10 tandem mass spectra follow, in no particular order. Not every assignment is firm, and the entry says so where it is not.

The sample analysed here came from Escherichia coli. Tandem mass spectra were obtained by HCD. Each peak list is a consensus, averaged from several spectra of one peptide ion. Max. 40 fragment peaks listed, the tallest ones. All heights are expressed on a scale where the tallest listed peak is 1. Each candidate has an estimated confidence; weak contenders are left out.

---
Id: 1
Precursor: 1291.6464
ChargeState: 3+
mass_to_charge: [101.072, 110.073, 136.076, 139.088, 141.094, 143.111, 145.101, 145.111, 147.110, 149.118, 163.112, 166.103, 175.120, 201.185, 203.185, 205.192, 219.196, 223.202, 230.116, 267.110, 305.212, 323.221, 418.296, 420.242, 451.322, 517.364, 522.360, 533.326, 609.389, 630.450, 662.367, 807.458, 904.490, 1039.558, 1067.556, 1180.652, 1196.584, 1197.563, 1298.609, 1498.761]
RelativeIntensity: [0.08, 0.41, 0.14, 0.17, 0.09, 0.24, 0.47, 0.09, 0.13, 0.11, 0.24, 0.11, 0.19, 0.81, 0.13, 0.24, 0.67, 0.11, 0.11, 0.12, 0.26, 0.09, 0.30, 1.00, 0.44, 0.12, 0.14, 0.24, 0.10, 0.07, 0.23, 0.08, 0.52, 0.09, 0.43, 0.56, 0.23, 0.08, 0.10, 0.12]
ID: [+304.2054]-DIENQYETQITQIEHEVSSSGQEVQSSAK[+304.2054]
Conf.: high
Molecular formula: C149[13C]14H262N44[15N]2O62
Calculated monoisotopic mass: 3871.9173 Da
Share of listed intensity explained: 53%
Ion assignments:
| m/z | ion |
|---|---|
| 451.322 | y1 |
| 522.360 | y2 |
| 609.389 | y3 |
| 1180.652 | y8 |
| 1498.761 | y12 |
| 420.242 | b1 |
| 533.326 | b2 |
| 662.367 | b3 |
| 904.490 | b5 |
| 1067.556 | b6 |
| 1196.584 | b7 |
| 807.458 | y5-NH3 |
| 230.116 | TQ internal |
| 267.110 | EH internal |
| 101.072 | Imm-Q |
| 110.073 | Imm-H |
| 136.076 | Imm-Y |
| 305.212 | whole tag |

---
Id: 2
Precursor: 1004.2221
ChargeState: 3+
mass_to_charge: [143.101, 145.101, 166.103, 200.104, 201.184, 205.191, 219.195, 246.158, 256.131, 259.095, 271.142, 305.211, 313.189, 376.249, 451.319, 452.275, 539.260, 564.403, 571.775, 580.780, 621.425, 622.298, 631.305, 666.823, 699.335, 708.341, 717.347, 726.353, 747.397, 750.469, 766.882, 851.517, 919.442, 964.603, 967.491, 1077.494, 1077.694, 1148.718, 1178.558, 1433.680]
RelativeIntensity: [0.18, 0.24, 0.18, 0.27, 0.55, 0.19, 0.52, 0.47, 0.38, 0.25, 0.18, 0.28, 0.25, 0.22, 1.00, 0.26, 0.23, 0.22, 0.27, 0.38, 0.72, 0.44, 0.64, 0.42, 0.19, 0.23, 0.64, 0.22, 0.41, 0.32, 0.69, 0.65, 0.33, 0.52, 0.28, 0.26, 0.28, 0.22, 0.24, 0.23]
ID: [+304.2054]-ANDAAGDGTTTATVLAQAIITEGLK[+304.2054]
Conf.: very high
Molecular formula: C115[13C]14H220N34[15N]2O45
Calculated monoisotopic mass: 3009.6444 Da
Share of listed intensity explained: 44%
Source protein: Chaperonin GroEL (groEL, P0A6F5)
Protein's organism: Escherichia coli
Ion assignments:
| m/z | ion |
|---|---|
| 451.319 | y1 |
| 564.403 | y2 |
| 621.425 | y3 |
| 750.469 | y4 |
| 851.517 | y5 |
| 964.603 | y6 |
| 1077.694 | y7 |
| 1148.718 | y8 |
| 376.249 | b1 |
| 747.397 | b5 |
| 919.442 | b7 |
| 1178.558 | b10 |
| 1433.680 | b13-H2O |
| 200.104 | AAG internal |
| 271.142 | AQA internal |
| 313.189 | LAQ internal |
| 305.211 | whole tag |

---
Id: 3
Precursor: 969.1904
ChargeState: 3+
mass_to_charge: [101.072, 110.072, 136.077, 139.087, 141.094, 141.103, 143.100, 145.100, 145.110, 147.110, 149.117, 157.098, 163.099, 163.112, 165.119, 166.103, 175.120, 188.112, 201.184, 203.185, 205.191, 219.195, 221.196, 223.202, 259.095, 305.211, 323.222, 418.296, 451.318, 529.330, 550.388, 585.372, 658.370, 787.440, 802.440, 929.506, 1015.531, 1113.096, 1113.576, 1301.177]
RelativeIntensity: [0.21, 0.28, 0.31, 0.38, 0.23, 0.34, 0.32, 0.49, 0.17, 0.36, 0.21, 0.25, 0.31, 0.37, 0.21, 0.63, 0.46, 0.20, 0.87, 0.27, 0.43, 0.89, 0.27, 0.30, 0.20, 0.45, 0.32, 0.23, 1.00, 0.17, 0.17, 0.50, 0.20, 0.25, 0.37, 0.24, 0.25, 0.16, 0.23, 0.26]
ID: [+304.2054]-E[-18.0106]IELEDK[+304.2054]FENMGAQMVK[+304.2054]
Conf.: high
Molecular formula: C107[13C]21H209N30[15N]3O38S2
Calculated monoisotopic mass: 2904.5493 Da
Share of listed intensity explained: 19%
Source protein: Chaperonin GroEL (groEL, P0A6F5)
Protein's organism: Escherichia coli
Ion assignments:
| m/z | ion |
|---|---|
| 451.318 | y1 |
| 550.388 | y2 |
| 529.330 | b2 |
| 658.370 | b3 |
| 1015.531 | b6 |
| 1113.096 | b14(2+) |
| 101.072 | Imm-Q |
| 305.211 | whole tag |

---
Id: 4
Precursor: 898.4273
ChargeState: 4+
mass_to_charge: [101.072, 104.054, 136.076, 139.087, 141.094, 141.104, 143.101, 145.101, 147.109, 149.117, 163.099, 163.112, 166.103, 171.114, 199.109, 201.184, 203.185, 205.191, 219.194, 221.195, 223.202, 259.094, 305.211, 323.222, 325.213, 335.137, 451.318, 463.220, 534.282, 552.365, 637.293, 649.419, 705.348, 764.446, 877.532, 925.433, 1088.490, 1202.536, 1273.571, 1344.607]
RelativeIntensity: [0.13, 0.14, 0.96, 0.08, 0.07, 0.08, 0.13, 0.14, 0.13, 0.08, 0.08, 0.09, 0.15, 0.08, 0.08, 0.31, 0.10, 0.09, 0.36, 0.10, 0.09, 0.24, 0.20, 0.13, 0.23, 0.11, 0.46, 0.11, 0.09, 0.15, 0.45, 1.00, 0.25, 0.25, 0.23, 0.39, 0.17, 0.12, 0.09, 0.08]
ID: [+304.2054]-GGDGNYGYNAATEEYGNMIDM[+15.9949]GILDPTK[+304.2054]
Conf.: low
Next best: [+304.2054]-GGDGNYGYNAATEEYGNM[+15.9949]IDMGILDPTK[+304.2054], low
Same sequence; the site is what is uncertain.
Source protein: Chaperonin GroEL (groEL, P0A6F5)
Protein's organism: Escherichia coli
Ion assignments (best match):
| m/z | ion |
|---|---|
| 451.318 | y1 |
| 552.365 | y2 |
| 649.419 | y3 |
| 325.213 | y3(2+) |
| 764.446 | y4 |
| 877.532 | y5 |
| 534.282 | b3 |
| 705.348 | b5 |
| 925.433 | b7 |
| 1088.490 | b8 |
| 1202.536 | b9 |
| 1273.571 | b10 |
| 1344.607 | b11 |
| 171.114 | GI internal |
| 199.109 | PT internal |
| 259.094 | EE internal |
| 335.137 | GNY internal |
| 104.054 | Imm-M |
| 136.076 | Imm-Y |
| 305.211 | whole tag |

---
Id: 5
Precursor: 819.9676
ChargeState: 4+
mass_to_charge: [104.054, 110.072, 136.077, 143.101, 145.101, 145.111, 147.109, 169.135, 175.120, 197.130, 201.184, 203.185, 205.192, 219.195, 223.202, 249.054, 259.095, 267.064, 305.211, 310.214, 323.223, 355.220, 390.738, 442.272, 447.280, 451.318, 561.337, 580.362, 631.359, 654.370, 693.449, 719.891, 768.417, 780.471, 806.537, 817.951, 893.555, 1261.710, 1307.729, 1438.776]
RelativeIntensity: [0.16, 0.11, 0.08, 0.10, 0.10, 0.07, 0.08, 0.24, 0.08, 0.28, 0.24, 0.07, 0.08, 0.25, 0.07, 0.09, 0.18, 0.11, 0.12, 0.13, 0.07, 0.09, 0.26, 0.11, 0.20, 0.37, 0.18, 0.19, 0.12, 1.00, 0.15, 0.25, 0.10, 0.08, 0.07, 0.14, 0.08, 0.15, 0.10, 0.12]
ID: [+304.2054]-HGPLALIDADMPVIVVAPNNELLEK[+304.2054]
Conf.: very high
Molecular formula: C134[13C]14H246N36[15N]2O42S
Calculated monoisotopic mass: 3275.8413 Da
Share of listed intensity explained: 70%
Source protein: Glutamine--fructose-6-phosphate aminotransferase [isomerizing] (glmS, P17169)
Protein's organism: Escherichia coli
Ion assignments:
| m/z | ion |
|---|---|
| 451.318 | y1 |
| 580.362 | y2 |
| 693.449 | y3 |
| 806.537 | y4 |
| 442.272 | b1 |
| 355.220 | b4(2+) |
| 780.471 | b5 |
| 390.738 | b5(2+) |
| 893.555 | b6 |
| 447.280 | b6(2+) |
| 561.337 | b8(2+) |
| 1307.729 | b10 |
| 654.370 | b10(2+) |
| 1438.776 | b11 |
| 719.891 | b11(2+) |
| 768.417 | b12(2+) |
| 817.951 | b13(2+) |
| 169.135 | PV-CO internal |
| 197.130 | PV internal |
| 310.214 | PVI internal |
| 104.054 | Imm-M |
| 110.072 | Imm-H |
| 305.211 | whole tag |

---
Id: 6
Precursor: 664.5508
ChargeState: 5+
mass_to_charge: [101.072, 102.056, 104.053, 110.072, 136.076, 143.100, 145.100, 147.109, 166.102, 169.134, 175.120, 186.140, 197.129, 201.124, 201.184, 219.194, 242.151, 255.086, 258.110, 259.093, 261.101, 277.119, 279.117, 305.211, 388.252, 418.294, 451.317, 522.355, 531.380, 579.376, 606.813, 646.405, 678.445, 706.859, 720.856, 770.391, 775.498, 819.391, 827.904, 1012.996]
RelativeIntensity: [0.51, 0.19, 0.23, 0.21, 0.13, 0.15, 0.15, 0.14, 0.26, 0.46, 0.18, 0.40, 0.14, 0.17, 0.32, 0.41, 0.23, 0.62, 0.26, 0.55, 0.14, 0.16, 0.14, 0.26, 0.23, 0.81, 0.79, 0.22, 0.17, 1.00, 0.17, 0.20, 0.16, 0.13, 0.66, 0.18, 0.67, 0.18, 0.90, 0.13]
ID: [+304.2054]-IIN[+0.9840]GGEHADNNVDIQEFMIQPVGAK[+304.2054]
Conf.: very high
Molecular formula: C131[13C]14H232N38[15N]2O46S
Calculated monoisotopic mass: 3317.7176 Da
Share of listed intensity explained: 71%
Source protein: Enolase (eno, P0A6P9)
Protein's organism: Escherichia coli
Ion assignments:
| m/z | ion |
|---|---|
| 451.317 | y1 |
| 522.355 | y2 |
| 579.376 | y3 |
| 678.445 | y4 |
| 775.498 | y5 |
| 388.252 | y5(2+) |
| 418.294 | b1 |
| 531.380 | b2 |
| 646.405 | b3 |
| 606.813 | b9(2+) |
| 720.856 | b11(2+) |
| 770.391 | b12(2+) |
| 827.904 | b13(2+) |
| 1012.996 | b16(2+) |
| 819.391 | b13-NH3(2+) |
| 169.134 | PV-CO internal |
| 197.129 | PV internal |
| 242.151 | IQ internal |
| 258.110 | QE internal |
| 277.119 | EF internal |
| 279.117 | FM internal |
| 101.072 | Imm-Q |
| 102.056 | Imm-E |
| 104.053 | Imm-M |
| 110.072 | Imm-H |
| 305.211 | whole tag |

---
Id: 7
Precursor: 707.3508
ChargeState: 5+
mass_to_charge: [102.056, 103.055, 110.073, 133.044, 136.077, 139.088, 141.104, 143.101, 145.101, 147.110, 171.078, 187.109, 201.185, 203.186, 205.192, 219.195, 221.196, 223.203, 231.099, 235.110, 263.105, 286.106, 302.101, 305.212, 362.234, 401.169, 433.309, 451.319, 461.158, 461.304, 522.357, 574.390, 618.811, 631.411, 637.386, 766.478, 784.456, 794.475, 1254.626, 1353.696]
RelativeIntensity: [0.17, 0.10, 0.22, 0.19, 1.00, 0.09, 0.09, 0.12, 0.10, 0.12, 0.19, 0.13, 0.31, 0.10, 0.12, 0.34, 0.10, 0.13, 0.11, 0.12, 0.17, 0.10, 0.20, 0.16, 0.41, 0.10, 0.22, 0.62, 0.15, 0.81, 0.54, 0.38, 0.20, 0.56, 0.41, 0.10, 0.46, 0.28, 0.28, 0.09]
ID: [+304.2054]-GVLGYTEDDVVSTDFNGEVC[+57.0215]TSVFDAK[+304.2054]
Conf.: high
Molecular formula: C140[13C]14H238N36[15N]2O54S
Calculated monoisotopic mass: 3531.7177 Da
Share of listed intensity explained: 73%
Source protein: Glyceraldehyde-3-phosphate dehydrogenase A (gapA, P0A9B2)
Protein's organism: Escherichia coli
Ion assignments:
| m/z | ion |
|---|---|
| 451.319 | y1 |
| 522.357 | y2 |
| 637.386 | y3 |
| 784.456 | y4 |
| 362.234 | b1 |
| 461.304 | b2 |
| 574.390 | b3 |
| 631.411 | b4 |
| 794.475 | b5 |
| 1254.626 | b9 |
| 1353.696 | b10 |
| 433.309 | a2 |
| 766.478 | a5 |
| 187.109 | VS internal |
| 231.099 | TE internal |
| 235.110 | DF-CO internal |
| 263.105 | DF internal |
| 461.158 | TEDD internal |
| 102.056 | Imm-E |
| 133.044 | Imm-C(cam) |
| 136.077 | Imm-Y |
| 305.212 | whole tag |

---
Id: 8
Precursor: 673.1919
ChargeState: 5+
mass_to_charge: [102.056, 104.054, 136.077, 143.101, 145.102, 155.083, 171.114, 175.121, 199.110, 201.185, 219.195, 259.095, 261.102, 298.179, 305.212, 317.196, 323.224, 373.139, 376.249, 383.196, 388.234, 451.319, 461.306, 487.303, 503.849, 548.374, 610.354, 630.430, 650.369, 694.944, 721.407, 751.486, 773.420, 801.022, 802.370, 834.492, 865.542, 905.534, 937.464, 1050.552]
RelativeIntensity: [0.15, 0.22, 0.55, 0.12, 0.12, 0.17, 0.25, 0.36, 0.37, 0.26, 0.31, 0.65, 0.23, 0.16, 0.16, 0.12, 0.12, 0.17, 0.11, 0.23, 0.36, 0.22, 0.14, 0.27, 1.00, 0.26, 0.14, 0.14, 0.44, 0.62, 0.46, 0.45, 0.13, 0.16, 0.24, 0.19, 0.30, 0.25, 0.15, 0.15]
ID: [+304.2054]-GVLK[+304.2054]PGVELVEPTSGNTGIALAYVAAAR
Conf.: very high
Molecular formula: C137[13C]14H253N39[15N]2O44
Calculated monoisotopic mass: 3360.9230 Da
Share of listed intensity explained: 65%
Source protein: Cysteine synthase A (cysK, P0ABK5)
Protein's organism: Escherichia coli
Ion assignments:
| m/z | ion |
|---|---|
| 175.121 | y1 |
| 317.196 | y3 |
| 388.234 | y4 |
| 487.303 | y5 |
| 650.369 | y6 |
| 721.407 | y7 |
| 834.492 | y8 |
| 905.534 | y9 |
| 461.306 | b2 |
| 503.849 | b4(2+) |
| 630.430 | b7(2+) |
| 694.944 | b8(2+) |
| 751.486 | b9(2+) |
| 801.022 | b10(2+) |
| 865.542 | b11(2+) |
| 155.083 | PG internal |
| 171.114 | GI internal |
| 199.110 | PT internal |
| 383.196 | PGVE internal |
| 102.056 | Imm-E |
| 136.077 | Imm-Y |
| 305.212 | whole tag |

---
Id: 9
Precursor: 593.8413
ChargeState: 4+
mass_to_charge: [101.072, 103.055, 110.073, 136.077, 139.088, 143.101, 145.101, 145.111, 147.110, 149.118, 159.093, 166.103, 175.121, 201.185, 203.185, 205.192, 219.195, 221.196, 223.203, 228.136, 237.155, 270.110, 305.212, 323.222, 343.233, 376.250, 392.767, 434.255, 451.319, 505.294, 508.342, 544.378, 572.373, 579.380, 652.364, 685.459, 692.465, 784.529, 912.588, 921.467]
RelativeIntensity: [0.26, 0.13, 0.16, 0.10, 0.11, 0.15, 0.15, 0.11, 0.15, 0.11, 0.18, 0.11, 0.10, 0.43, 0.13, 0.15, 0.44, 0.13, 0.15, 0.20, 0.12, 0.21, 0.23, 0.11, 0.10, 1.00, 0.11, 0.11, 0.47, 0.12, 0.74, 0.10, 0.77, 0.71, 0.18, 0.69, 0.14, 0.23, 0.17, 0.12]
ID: [+304.2054]-APVIVQFSN[+0.9840]GGASFIAGK[+304.2054]
Conf.: very high
Molecular formula: C95[13C]14H174N26[15N]2O30
Calculated monoisotopic mass: 2371.3361 Da
Share of listed intensity explained: 58%
Source protein: Fructose-bisphosphate aldolase class 2 (fbaA, P0AB71)
Protein's organism: Escherichia coli
Ion assignments:
| m/z | ion |
|---|---|
| 451.319 | y1 |
| 508.342 | y2 |
| 579.380 | y3 |
| 692.465 | y4 |
| 376.250 | b1 |
| 572.373 | b3 |
| 685.459 | b4 |
| 784.529 | b5 |
| 912.588 | b6 |
| 544.378 | a3 |
| 228.136 | VQ internal |
| 101.072 | Imm-Q |
| 305.212 | whole tag |

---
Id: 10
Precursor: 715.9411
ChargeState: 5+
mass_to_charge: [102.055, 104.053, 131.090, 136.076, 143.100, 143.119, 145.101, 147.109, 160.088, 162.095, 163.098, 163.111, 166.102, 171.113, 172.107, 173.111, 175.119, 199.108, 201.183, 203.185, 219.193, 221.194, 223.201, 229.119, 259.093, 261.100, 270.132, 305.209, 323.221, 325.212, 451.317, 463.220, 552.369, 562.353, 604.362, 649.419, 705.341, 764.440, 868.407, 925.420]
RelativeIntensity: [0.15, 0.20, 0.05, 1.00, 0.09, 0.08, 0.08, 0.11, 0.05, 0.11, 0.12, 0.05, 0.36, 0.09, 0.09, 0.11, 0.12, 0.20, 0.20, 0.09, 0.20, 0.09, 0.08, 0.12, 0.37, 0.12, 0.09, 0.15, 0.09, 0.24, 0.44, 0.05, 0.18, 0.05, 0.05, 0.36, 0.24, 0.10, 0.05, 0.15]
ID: [+304.2054]-GGDGNYGYN[+0.9840]AATEEYGNMIDMGILDPTK[+304.2054]
Conf.: low
Next best: [+304.2054]-GGDGNYGYNAATEEYGN[+0.9840]MIDMGILDPTK[+304.2054], low
Same sequence; the site is what is uncertain.
Source protein: Chaperonin GroEL (groEL, P0A6F5)
Protein's organism: Escherichia coli
Ion assignments (best match):
| m/z | ion |
|---|---|
| 451.317 | y1 |
| 552.369 | y2 |
| 649.419 | y3 |
| 325.212 | y3(2+) |
| 764.440 | y4 |
| 705.341 | b5 |
| 868.407 | b6 |
| 925.420 | b7 |
| 143.119 | GI-CO internal |
| 171.113 | GI internal |
| 199.108 | PT internal |
| 229.119 | ID internal |
| 259.093 | EE internal |
| 102.055 | Imm-E |
| 104.053 | Imm-M |
| 136.076 | Imm-Y |
| 305.209 | whole tag |